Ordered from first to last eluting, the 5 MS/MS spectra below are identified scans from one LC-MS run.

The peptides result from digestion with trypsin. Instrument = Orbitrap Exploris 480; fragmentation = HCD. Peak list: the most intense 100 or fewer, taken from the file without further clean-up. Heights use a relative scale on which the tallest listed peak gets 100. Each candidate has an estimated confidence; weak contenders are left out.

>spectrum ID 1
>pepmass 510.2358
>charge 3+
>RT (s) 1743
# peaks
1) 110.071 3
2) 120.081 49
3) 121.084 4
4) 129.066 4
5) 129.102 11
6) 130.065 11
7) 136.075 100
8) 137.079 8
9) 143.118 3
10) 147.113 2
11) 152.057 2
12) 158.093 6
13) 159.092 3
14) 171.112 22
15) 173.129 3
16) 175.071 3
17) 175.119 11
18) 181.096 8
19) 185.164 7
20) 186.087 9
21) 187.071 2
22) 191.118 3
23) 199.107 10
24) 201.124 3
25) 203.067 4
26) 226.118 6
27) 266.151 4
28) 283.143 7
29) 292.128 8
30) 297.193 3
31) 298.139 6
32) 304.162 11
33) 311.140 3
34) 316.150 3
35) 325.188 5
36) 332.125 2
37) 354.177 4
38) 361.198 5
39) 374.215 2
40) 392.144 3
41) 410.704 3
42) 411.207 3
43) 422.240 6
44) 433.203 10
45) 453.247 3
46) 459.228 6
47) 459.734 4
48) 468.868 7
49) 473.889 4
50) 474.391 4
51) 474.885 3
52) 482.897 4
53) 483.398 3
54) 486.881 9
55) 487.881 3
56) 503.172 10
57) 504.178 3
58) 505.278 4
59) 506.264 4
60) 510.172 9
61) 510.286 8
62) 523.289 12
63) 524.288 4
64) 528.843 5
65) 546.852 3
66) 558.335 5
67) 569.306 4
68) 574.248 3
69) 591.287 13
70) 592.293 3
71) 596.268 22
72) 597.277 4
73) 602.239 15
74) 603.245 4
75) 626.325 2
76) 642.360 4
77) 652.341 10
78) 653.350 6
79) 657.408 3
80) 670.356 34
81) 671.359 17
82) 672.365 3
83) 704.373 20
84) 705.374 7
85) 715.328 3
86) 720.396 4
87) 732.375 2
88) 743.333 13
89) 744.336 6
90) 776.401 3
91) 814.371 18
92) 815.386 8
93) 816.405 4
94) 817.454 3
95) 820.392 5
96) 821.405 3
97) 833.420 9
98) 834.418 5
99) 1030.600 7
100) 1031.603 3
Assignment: C[Methylthio]PQQVIAFYEER, firm, 99%
Mods: methylthio (MMTS) blocking on C1
Monoisotopic mass: 1527.6850 Da
Precursor mass error: +0.4 ppm
Peaks accounted for: 120.08: immonium F; 121.08: immonium F M+1; 136.08: immonium Y; 137.08: immonium Y M+1; 158.09: y1-NH3; 175.12: y1; 304.16: y2; 354.18: internal-PQQ; 433.20: y3; 453.25: internal-PQQV; 503.17: b4; 504.18: b4 M+1; 574.25: a5; 596.27: y4; 602.24: b5; 603.25: b5 M+1; 715.33: b6; 743.33: y5; 744.34: y5 M+1; 814.37: y6

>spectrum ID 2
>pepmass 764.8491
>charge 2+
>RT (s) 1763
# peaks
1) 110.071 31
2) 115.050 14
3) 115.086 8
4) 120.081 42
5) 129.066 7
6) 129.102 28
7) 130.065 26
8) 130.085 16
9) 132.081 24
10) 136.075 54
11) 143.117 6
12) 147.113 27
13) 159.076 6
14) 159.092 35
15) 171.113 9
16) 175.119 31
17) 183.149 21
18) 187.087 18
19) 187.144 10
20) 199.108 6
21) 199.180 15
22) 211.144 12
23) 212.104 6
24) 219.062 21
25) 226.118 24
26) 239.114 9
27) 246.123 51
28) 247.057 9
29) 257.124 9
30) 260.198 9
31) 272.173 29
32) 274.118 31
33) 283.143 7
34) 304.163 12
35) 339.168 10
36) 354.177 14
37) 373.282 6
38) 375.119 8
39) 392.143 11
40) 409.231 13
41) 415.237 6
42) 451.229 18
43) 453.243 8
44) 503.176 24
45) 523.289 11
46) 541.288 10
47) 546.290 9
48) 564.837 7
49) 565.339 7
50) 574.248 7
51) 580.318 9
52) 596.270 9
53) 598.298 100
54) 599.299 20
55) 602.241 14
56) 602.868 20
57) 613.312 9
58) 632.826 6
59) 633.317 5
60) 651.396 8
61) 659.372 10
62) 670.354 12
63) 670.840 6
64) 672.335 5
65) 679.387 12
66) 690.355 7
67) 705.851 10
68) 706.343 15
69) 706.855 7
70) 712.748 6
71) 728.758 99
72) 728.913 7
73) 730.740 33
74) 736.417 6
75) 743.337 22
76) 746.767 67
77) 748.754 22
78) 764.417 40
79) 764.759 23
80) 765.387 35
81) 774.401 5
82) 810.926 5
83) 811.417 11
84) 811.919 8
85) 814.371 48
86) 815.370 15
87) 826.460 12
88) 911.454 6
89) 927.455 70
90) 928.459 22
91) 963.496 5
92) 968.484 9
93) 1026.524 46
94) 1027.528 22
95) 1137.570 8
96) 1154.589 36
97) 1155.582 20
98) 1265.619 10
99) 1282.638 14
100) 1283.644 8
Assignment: C[Methylthio]PQQVIAFYEER, firm, 99%
Mods: methylthio (MMTS) blocking on C1
Monoisotopic mass: 1527.6850 Da
Precursor mass error: -0.9 ppm
Peaks accounted for: 120.08: immonium F; 136.08: immonium Y; 175.12: y1; 219.06: a2; 247.06: b2; 304.16: y2; 354.18: internal-PQQ; 375.12: b3; 453.24: internal-PQQV; 503.18: b4; 574.25: a5; 596.27: y4; 602.24: b5; 632.83: y10-H2O++; 633.32: y10-NH3++; 690.36: y11++; 743.34: y5; 814.37: y6; 815.37: y6 M+1; 927.46: y7; 928.46: y7 M+1; 1026.52: y8; 1027.53: y8 M+1; 1137.57: y9-NH3; 1154.59: y9; 1265.62: y10-NH3; 1282.64: y10; 1283.64: y10 M+1

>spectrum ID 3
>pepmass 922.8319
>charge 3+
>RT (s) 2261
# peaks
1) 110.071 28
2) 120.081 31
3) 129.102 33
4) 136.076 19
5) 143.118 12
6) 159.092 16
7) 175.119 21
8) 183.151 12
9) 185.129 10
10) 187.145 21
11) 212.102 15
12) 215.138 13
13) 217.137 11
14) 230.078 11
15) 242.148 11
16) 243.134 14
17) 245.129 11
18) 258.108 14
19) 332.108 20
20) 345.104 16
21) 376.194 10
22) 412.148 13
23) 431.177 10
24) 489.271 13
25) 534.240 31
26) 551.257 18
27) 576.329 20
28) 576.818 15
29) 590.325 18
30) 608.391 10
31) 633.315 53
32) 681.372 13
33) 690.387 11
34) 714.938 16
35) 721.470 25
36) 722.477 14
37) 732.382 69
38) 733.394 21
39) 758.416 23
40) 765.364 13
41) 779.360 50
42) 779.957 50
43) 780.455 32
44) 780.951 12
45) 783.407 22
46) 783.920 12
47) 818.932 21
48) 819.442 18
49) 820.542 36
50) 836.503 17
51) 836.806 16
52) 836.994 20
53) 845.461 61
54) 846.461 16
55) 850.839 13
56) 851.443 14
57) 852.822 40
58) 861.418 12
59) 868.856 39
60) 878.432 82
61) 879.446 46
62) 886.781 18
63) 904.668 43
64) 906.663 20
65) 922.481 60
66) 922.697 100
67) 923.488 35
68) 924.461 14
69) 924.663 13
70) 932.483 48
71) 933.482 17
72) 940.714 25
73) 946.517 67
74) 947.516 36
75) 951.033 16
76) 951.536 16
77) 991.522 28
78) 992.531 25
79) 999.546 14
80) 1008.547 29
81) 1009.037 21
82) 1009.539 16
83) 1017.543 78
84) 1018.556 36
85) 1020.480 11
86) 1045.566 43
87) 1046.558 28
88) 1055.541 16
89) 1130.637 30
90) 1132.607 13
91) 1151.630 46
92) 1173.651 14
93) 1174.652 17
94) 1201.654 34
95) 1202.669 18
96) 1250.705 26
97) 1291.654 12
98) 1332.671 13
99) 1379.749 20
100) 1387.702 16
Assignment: AGRPLLIVSEDVEGEALATLVVNNMR, firm, 99%
Mods: none
Monoisotopic mass: 2765.4746 Da
Precursor mass error: -0.3 ppm
Peaks accounted for: 175.12: y1; 258.11: internal-GEA; 332.11: internal-SED; 431.18: internal-VSED; 534.24: y4; 576.33: b11++; 608.39: b6; 633.32: y5; 681.37: b13-H2O++; 690.39: b13++; 721.47: b7; 722.48: b7 M+1; 732.38: y6; 783.41: b15++; 818.93: b16++; 820.54: b8; 845.46: y7; 846.46: y7 M+1; 946.52: y8; 947.52: y8 M+1; 999.55: y9-H2O; 1017.54: y9; 1130.64: y10; 1151.63: b11; 1201.65: y11; 1250.71: b12; 1379.75: b13

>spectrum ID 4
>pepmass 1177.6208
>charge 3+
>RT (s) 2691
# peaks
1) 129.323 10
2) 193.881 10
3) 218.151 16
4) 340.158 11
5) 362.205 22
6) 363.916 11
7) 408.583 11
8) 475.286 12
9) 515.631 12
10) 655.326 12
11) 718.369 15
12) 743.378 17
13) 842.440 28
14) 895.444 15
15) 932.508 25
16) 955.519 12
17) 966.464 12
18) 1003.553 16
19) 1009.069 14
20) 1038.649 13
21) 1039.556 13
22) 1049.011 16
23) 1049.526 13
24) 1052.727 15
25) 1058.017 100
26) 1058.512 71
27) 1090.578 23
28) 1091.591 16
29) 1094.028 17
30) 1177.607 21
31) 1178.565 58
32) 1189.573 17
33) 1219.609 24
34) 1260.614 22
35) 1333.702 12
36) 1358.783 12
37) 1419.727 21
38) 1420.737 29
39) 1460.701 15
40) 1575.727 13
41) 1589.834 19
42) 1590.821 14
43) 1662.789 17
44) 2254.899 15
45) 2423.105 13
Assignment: AMLQDIAVLTGGTVISEEIGLSLESATLENLGSAK, good, 90%
Mods: none
Monoisotopic mass: 3529.8437 Da
Precursor mass error: -0.9 ppm
Peaks accounted for: 218.15: y2; 362.21: y4; 475.29: y5; 718.37: y7; 743.38: b7; 842.44: b8; 932.51: y9; 955.52: b9; 1003.55: y10; 1039.56: b10-NH3; 1090.58: y11; 1219.61: y12; 1419.73: y14; 1420.74: y14 M+1; 1589.83: y16

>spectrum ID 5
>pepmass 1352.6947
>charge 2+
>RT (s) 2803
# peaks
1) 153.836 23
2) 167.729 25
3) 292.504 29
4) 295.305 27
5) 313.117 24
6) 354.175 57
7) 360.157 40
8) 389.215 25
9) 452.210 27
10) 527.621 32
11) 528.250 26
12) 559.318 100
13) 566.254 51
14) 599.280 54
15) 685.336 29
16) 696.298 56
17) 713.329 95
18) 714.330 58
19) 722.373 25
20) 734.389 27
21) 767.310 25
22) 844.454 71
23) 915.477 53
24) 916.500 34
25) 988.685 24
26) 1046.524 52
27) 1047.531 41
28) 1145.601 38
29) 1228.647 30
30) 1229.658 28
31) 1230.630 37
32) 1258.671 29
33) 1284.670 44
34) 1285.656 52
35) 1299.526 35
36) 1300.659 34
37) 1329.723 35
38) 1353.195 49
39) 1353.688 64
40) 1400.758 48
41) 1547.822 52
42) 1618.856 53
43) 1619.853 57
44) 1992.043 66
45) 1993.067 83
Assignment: FPDPAANPYLAFAALVMAGLDGIQNK, firm, 99%
Mods: none
Monoisotopic mass: 2703.3731 Da
Precursor mass error: +0.7 ppm
Peaks accounted for: 354.18: internal-PAAN; 360.16: b3; 389.22: y3; 452.21: internal-PDPAA; 528.25: b5; 559.32: y5; 566.25: internal-PDPAAN; 599.28: b6; 696.30: b7-NH3; 713.33: b7; 714.33: b7 M+1; 844.45: y8; 915.48: y9; 1046.52: y10; 1047.53: y10 M+1; 1145.60: y11; 1230.63: y24++; 1258.67: y12; 1329.72: y13; 1400.76: y14; 1547.82: y15; 1618.86: y16; 1619.85: y16 M+1; 1992.04: y19